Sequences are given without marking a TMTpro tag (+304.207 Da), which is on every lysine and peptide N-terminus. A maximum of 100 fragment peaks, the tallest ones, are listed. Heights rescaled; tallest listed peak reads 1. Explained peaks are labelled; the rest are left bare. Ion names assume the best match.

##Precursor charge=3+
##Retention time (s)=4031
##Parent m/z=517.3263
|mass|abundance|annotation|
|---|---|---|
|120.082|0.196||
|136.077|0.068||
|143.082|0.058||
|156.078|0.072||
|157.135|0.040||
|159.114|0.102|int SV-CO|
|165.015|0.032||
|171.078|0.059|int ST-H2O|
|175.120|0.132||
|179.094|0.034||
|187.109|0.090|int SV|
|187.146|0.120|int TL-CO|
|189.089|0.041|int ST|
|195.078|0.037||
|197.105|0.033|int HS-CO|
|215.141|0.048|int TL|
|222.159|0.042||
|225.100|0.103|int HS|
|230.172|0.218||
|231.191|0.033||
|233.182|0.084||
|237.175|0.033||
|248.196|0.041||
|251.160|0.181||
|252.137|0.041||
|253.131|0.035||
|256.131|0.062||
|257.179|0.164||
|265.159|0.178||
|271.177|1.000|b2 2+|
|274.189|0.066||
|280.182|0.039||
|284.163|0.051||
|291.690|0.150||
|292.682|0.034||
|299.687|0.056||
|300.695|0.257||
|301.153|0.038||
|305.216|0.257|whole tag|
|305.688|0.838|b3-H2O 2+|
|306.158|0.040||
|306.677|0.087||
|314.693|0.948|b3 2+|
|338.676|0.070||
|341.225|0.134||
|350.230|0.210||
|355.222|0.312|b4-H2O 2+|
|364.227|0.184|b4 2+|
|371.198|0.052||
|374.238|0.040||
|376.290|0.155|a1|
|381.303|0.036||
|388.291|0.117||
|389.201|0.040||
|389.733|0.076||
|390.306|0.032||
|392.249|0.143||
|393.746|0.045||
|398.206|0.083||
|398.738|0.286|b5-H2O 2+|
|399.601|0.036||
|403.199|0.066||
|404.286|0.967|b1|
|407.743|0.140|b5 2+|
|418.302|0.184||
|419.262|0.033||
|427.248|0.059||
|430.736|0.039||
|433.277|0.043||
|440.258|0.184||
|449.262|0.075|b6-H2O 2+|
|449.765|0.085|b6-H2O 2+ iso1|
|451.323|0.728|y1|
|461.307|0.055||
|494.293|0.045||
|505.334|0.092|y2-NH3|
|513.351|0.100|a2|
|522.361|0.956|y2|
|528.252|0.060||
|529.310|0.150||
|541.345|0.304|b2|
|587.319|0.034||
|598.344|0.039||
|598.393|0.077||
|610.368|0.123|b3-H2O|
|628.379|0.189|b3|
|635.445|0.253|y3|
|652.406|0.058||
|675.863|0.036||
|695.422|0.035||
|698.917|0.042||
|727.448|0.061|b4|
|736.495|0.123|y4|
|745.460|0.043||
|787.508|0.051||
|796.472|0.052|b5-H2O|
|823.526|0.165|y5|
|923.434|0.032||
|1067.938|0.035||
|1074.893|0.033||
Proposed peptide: VHSVSTLAK
Reliability: 99%
Alternative assignments: none close
Mods: only the fixed ones; Formula: C57[13C]14H122N14[15N]4O19; Theoretical neutral mass: 1548.9485 Da; Backbone bonds with an ion: 8 of 8; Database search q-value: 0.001; Protein's organism: Mus musculus; Observed mass: 1548.957 Da

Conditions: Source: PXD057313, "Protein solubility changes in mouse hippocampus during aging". Organism(s): Mus musculus. Recorded for this sample: run type: fraction series; material: hippocampus; fraction: 7. The peptides come from proteins digested with trypsin. The measurements used Orbitrap Exploris 480 as the mass spectrometer and HCD for fragmentation.